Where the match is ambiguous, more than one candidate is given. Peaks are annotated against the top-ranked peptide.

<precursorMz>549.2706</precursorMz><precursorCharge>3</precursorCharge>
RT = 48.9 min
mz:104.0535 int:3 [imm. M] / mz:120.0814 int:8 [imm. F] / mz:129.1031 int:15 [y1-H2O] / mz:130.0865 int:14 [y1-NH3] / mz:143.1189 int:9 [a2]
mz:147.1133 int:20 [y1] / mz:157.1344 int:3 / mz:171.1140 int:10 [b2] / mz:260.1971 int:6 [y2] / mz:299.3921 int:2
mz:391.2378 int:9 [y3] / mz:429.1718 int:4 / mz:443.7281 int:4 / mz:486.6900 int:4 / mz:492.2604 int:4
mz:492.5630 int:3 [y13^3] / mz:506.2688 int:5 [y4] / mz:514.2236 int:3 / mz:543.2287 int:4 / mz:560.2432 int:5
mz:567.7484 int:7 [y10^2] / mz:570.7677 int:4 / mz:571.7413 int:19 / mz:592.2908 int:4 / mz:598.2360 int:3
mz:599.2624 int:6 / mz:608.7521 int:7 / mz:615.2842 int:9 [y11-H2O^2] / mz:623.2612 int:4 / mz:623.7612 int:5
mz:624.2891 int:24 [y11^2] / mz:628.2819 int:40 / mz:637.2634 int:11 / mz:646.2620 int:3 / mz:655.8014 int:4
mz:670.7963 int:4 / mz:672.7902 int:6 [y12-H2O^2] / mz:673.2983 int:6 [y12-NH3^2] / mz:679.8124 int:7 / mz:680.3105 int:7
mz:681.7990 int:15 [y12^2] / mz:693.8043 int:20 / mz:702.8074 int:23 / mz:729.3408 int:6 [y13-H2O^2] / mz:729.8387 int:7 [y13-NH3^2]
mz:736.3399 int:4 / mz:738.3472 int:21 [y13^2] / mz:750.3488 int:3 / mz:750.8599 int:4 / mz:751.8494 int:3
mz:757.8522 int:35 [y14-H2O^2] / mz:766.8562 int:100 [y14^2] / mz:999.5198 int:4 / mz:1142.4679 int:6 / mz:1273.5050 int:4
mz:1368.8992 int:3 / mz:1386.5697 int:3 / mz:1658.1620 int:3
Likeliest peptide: LGLDLGVASFEDMLK, carrying a calcium ion in place of two protons (+37.947 Da) at an undetermined site
Assignment confidence: probable, 90%
Protein: Menaquinone reductase, molybdopterin-binding-like subunit (qrcB, Q72E84)
Protein's organism: Nitratidesulfovibrio vulgaris
Observed mass: 1644.790 Da

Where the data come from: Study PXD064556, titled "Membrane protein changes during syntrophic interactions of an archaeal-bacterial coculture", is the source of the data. The study's record names Nitratidesulfovibrio vulgaris str. Hildenborough and Methanococcus maripaludis S2. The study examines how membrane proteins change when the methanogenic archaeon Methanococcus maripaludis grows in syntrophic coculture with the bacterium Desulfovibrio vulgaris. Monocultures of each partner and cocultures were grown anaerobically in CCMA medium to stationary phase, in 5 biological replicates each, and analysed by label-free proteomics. Recorded for this sample: material: whole cells; medium: CCMA medium, anaerobic, 37 °C; time: stationary phase. The digest was prepared with trypsin. Mass spectrometer: Orbitrap Exploris 480. Fragmentation method: HCD.